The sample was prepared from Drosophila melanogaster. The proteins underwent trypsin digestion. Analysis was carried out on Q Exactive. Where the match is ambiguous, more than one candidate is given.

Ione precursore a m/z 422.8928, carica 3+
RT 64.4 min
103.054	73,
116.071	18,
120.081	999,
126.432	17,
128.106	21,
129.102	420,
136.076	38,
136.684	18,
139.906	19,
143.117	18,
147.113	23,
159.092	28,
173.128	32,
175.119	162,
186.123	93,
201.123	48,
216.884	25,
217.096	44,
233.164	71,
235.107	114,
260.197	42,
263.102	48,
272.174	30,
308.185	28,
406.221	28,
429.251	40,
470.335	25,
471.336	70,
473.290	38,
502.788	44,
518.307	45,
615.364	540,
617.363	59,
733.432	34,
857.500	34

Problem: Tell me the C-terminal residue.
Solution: R, arginine.

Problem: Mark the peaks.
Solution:
y1 +R: 175.119
y4 +MLV: 518.307
y5 +P: 615.364
y5++: 308.185
y8 +GGK: 857.500
y8++: 429.251
y9++ +F: 502.788
b2 +FD: 263.102
a2: 235.107
int(GK): 186.123
Imm-F: 120.081

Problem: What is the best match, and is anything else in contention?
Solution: FDFGGKPMLVR
Conf.: firm